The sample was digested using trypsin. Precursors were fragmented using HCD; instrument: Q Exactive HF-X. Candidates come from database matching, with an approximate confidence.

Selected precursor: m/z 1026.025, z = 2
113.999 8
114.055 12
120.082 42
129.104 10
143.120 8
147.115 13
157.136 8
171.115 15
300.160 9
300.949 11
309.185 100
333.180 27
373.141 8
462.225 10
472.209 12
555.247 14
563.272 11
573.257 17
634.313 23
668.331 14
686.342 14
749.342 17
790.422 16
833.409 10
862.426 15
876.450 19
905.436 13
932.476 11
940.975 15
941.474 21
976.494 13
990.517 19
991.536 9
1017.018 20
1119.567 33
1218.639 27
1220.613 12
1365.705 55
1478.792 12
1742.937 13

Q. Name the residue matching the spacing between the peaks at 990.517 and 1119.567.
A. Spacing 129.050 -> glutamate (E), residue mass 129.043.

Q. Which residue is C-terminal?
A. Lysine, symbol K.

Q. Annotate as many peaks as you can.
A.
ion	m/z
immonium F	120.082
y1-18	129.104
a2	143.120
y1	147.115
b2	171.115
b3	300.160
y3	333.180
internal AEGD	373.141
y4	462.225
b5	472.209
b6-18	555.247
y5	563.272
b6	573.257
y6	634.313
b7-18	668.331
b7	686.342
y7	749.342
y14^2+	790.422
b8	833.409
y8	862.426
y16^2+	876.450
b9	932.476
y17^2+	940.975
y17^2+ isotope	941.474
y18^2+	976.494
y9	990.517
parent-18^2+	1017.018
y10	1119.567
y11	1218.639
y12	1365.705
y13	1478.792

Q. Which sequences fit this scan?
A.
#1 VAEGDTIFVEKLDATEGEK	near certain

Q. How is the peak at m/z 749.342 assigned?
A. The peak at m/z 749.342 belongs to y7, i.e. the last 7 residues (DATEGEK), charge 1+.

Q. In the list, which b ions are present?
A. b2, b3, b5, b6, b7, b8 and b9.